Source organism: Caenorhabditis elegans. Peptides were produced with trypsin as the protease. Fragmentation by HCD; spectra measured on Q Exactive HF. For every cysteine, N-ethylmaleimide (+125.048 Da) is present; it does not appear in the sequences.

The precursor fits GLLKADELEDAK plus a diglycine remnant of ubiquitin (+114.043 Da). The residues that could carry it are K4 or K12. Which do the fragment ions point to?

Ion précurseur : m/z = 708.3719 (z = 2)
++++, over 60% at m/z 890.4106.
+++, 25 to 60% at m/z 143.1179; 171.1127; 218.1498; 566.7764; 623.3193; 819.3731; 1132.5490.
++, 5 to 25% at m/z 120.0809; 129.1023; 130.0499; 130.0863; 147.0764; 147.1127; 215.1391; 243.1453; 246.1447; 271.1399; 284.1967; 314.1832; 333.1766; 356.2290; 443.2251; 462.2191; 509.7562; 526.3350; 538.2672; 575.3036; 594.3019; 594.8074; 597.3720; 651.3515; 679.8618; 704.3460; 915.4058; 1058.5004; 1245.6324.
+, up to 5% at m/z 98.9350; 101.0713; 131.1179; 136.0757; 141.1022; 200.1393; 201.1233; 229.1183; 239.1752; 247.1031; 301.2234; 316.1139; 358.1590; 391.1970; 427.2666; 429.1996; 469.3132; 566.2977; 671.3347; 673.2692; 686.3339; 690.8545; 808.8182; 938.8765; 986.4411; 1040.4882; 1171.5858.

With the modification at K4, the peptide reads GLLK(+114.04)ADELEDAK. For y2 at 218.1498, y7 at 819.3731 and y8 at 890.4106, K4 gives a match and placement on K12 gives none.

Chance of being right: 99%
Identified fragments: 129.1023 = y1-H2O, 130.0863 = y1-NH3, 143.1179 = a2, 147.1127 = y1, 171.1127 = b2, 200.1393 = y2-H2O, 201.1233 = y2-NH3, 218.1498 = y2, 284.1967 = b3, 314.1832 = int. K(+114.04)A, 316.1139 = int. ADE, 333.1766 = y3, 356.2290 = int. LK(+114.04), 358.1590 = int. DEL, 427.2666 = int. LK(+114.04)A, 429.1996 = int. ADEL, 462.2191 = y4, 469.3132 = int. LLK(+114.04), 526.3350 = b4, 566.7764 = y9++, 575.3036 = y5, 597.3720 = b5, 623.3193 = y10++, 679.8618 = y11++, 686.3339 = y6-H2O, 704.3460 = y6, 819.3731 = y7, 890.4106 = y8, 1132.5490 = y9, 1245.6324 = y10